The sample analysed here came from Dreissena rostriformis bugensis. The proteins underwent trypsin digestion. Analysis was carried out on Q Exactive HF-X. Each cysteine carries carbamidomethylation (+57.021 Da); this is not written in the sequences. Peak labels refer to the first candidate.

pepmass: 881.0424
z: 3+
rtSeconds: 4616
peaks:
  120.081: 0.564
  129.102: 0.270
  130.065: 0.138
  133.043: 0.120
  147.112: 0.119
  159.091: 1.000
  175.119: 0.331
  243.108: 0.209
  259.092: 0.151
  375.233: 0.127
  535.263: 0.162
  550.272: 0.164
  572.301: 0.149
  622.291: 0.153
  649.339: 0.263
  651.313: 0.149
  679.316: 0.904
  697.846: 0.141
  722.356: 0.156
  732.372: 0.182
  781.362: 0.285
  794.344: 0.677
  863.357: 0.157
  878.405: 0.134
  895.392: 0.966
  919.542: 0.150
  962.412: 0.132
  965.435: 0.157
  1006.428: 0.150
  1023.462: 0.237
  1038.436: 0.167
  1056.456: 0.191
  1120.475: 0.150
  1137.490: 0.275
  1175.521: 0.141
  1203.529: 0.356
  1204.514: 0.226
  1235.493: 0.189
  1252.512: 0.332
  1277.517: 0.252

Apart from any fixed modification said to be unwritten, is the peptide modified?
Negative.

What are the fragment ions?
120.081: immonium F, 133.043: immonium C(cam), 159.091: immonium W, 175.119: y1, 243.108: b3, 375.233: y3, 535.263: y4, 550.272: b6, 622.291: y5, 651.313: b7, 679.316: y6, 722.356: b8, 794.344: y7, 878.405: b10-H2O, 895.392: y8, 1006.428: y9-NH3, 1023.462: y9, 1038.436: b11-H2O, 1056.456: b11, 1120.475: y10-NH3, 1137.490: y10, 1175.521: a12, 1203.529: b12, 1235.493: y11-NH3, 1252.512: y11

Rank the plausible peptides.
NGAGLHTASSCFWDNQTDGSCTVR 99%

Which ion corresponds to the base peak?
The annotation at m/z 159.091 is immonium W, which stands for the immonium ion of tryptophan.